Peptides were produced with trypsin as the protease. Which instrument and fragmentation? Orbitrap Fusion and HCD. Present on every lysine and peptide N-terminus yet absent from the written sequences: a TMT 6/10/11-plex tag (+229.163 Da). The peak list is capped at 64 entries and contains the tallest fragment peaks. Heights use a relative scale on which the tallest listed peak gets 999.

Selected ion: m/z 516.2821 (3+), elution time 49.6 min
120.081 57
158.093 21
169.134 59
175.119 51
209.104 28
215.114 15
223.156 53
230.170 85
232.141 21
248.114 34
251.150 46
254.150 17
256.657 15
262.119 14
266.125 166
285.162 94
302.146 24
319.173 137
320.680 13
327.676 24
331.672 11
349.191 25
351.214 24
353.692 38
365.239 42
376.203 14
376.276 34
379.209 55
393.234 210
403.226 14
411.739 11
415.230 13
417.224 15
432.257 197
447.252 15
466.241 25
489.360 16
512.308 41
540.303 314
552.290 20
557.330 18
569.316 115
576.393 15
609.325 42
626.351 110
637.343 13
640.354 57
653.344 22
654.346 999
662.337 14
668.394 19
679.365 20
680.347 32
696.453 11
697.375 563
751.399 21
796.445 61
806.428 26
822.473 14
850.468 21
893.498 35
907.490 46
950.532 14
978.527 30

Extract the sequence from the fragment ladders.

Given a precursor m/z of 516.2821 and a charge of 3+, the neutral mass equals 1545.824 Da.

With water plus a proton (19.018) as the starting point, the y ladder from the C-terminus reads:
y1 175.119: +156.101 = R
y2 232.141: +57.022 = G
y3 319.173: +87.032 = S
y4 432.257: +113.084 = L/I
y5 569.316: +137.059 = H
y6 640.354: +71.038 = A
y7 697.375: +57.021 = G
y8 796.445: +99.070 = V
y9 893.498: +97.053 = P
Step from the final y ion to the whole peptide (MH+): 653.33 = residues left unassigned

b series, N-terminal end first, starting from the mass of a proton (1.007):
b1 393.234: +392.227 = Y with the terminal +229.16
b2 540.303: +147.069 = F
b3 654.346: +114.043 = N
b4 751.399: +97.053 = P
b5 850.468: +99.069 = V
b6 907.490: +57.022 = G
b7 978.527: +71.037 = A

Spectrum assigned to YFNPVGAHISGR (calc. 1545.826 Da). The masses do not tell L from I, so that choice is not read from the ladders.

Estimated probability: 99%
Peak identities:
120.081,immonium F
158.093,y1-NH3
175.119,y1
209.104,int. AH
215.114,y2-NH3
223.156,int. HI-CO
230.170,tag ion
232.141,y2
251.150,int. HI
254.150,int. PVG
262.119,int. FN
266.125,int. GAH
285.162,y5^2
302.146,y3-NH3
319.173,y3
320.680,y6^2
349.191,y7^2
365.239,a1
379.209,int. GAHI
393.234,b1
415.230,y4-NH3
432.257,y4
447.252,y9^2
512.308,a2
540.303,b2
552.290,y5-NH3
569.316,y5
626.351,a3
640.354,y6
654.346,b3
679.365,y7-H2O
680.347,y7-NH3
697.375,y7
751.399,b4
796.445,y8
822.473,a5
850.468,b5
893.498,y9
907.490,b6
950.532,a7
978.527,b7